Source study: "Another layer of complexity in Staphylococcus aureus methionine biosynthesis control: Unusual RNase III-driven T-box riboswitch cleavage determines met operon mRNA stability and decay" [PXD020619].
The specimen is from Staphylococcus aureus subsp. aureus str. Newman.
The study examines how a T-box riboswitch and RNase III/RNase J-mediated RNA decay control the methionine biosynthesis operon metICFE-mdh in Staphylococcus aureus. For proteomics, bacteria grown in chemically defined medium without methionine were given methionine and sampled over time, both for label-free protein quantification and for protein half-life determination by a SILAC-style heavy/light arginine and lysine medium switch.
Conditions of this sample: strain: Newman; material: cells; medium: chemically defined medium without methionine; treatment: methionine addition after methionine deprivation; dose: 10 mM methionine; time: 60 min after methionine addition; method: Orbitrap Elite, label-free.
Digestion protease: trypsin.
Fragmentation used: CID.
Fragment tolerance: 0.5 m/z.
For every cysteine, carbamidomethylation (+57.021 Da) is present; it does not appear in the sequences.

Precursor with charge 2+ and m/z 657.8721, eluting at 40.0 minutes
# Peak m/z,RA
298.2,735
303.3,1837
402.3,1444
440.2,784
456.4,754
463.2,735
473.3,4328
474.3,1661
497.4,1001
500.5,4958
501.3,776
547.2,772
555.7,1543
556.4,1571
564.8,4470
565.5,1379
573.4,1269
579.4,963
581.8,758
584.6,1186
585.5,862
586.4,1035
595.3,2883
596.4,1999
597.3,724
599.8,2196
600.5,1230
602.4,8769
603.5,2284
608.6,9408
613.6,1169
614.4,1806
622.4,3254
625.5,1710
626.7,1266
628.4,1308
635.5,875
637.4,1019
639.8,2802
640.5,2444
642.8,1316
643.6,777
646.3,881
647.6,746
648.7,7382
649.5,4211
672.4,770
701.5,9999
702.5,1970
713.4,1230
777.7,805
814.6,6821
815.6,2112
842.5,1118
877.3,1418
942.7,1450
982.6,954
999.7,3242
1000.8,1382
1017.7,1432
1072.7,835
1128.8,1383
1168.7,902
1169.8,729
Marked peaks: b3-H2O 298.2, y2 303.3, y3 402.3, y4-NH3 456.4, y4 473.3, y4 13C 474.3, y9(2+) 500.5, b5 501.3, y10(2+) 564.8, y5 602.4, y5 13C 603.5, y11(2+) 608.6, b6 614.4, prec-H2O(2+) 648.7, y6 701.5, y6 13C 702.5, b7 713.4, y7 814.6, y7 13C 815.6, b8 842.5, y8 942.7, y9-NH3 982.6, y9 999.7, y9 13C 1000.8, y10 1128.8, b11 1168.7, b11 13C 1169.8
Putative IDs: {"VSEGQLVEAVRK": "very strong"}
Mods: none | Calculated monoisotopic mass: 1313.7303 Da | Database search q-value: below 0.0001 | Protein: S-adenosylmethionine synthase (metK, A6QHX0) | Order not fixed by the main ion series: none